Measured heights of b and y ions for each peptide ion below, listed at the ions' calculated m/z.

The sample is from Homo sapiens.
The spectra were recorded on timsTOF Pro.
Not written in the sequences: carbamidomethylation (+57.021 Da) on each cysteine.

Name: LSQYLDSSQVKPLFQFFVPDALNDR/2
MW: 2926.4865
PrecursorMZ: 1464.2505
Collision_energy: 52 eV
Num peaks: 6
404.19 53 y3
588.31 100 y5
720.36 71 b6
800.39 26 y7
899.46 62 y8
1121.55 13 b10

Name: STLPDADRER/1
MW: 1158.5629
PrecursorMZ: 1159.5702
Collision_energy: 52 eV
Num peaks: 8
304.16 49 y2
460.26 68 y3
575.29 53 y4
646.33 100 y5
761.35 27 y6
856.42 19 b8
858.41 20 y7
985.46 22 b9

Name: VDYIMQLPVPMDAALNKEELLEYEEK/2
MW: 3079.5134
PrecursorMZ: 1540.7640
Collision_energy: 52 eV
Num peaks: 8
378.17 74 b3
491.25 79 b4
568.26 100 y4
622.29 71 b5
750.35 32 b6
863.43 29 b7
1059.55 71 b9
1607.82 74 y13

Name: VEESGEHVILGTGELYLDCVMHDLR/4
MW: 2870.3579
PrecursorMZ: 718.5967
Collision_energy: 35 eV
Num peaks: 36
229.12 31 b2
288.20 45 y2
358.16 17 b3
384.66 35 b7++
385.70 32 y6++
403.23 29 y3
434.20 19 b8++
465.72 43 y7++
523.23 32 y8++
540.29 38 y4
579.77 12 y9++
626.31 22 b12++
631.26 14 b6
661.30 36 y10++
671.33 100 y5
717.85 34 y11++
719.35 54 b14++
768.32 34 b7
770.40 22 y6
782.37 42 y12++
810.88 27 y13++
861.40 38 y14++
867.38 15 b8
889.91 49 y15++
930.43 42 y7
946.46 31 y16++
980.47 35 b9
1003.00 40 y17++
1045.46 51 y8
1051.49 25 b19++
1052.53 42 y18++
1093.55 7 b10
1150.57 23 b11
1158.54 13 y9
1185.58 7 y20++
1321.60 18 y10

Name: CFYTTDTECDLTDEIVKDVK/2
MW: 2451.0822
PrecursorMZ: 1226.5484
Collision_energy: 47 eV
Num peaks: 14
308.11 36 b2
361.21 100 y3
471.17 64 b3
489.30 19 y4
572.22 8 b4
588.37 37 y5
701.46 9 y6
788.29 8 b6
830.50 8 y7
945.53 33 y8
1046.57 8 y9
1159.66 22 y10
1293.44 10 b10
1406.52 8 b11

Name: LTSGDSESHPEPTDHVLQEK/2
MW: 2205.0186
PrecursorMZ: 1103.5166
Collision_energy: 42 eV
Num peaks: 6
517.30 46 y4
616.37 41 y5
753.43 38 y6
777.33 16 b8
914.39 100 b9
1292.65 41 y11

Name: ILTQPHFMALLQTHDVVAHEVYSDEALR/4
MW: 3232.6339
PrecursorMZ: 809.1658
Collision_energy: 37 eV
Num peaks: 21
359.24 35 y3
456.28 74 b4
488.28 24 y4
603.31 89 y5
609.79 70 y10++
690.34 39 y6
694.84 33 y12++
697.39 50 b12++
744.38 30 y13++
853.41 100 y7
873.95 35 b15++
920.94 35 y16++
952.47 12 y8
1008.54 13 b18++
1039.54 50 b9
1041.52 55 y18++
1081.52 33 y9
1098.06 41 y19++
1133.58 43 y20++
1141.59 56 b20++
1272.63 91 y22++

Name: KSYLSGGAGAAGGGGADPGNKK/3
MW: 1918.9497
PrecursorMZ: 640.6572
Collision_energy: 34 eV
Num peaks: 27
382.70 55 b8++
393.71 9 y8++
411.21 22 b9++
422.22 52 y9++
446.27 35 y4
446.73 42 b10++
450.73 46 y10++
479.24 16 y11++
492.28 29 b4
510.76 15 b12++
539.27 20 b13++
543.32 100 y5
567.78 42 b14++
658.35 21 y6
693.36 9 b7
729.39 9 y7
764.39 33 b8
771.39 17 y19++
786.41 9 y8
821.42 18 b9
843.43 19 y9
892.45 33 b10
896.43 21 y21++
957.47 35 y11
963.49 9 b11
1028.51 33 y12
1099.55 7 y13

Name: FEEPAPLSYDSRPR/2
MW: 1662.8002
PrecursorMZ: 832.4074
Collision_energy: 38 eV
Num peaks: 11
272.17 18 y2
406.16 42 b3
503.21 98 b4
515.30 75 y4
574.25 100 b5
630.33 79 y5
671.30 53 b6
793.40 40 y6
1034.48 44 b9
1090.56 19 y9
1258.65 39 y11

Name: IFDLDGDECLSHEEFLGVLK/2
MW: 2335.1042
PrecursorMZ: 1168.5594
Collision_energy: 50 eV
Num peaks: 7
260.20 100 y2
359.27 42 y3
376.19 32 b3
416.29 13 y4
529.37 57 y5
776.35 15 b7
1071.58 13 y9

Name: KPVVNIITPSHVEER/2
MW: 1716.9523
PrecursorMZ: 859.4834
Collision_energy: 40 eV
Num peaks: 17
226.15 18 b2
304.16 67 y2
325.22 64 b3
424.29 100 b4
433.20 51 y3
538.33 27 b5
651.42 52 b6
669.33 14 y5
756.36 16 y6
764.50 22 b7
853.42 33 y7
865.55 17 b8
954.46 26 y8
1067.55 25 y9
1180.63 43 y10
1294.68 31 y11
1393.74 9 y12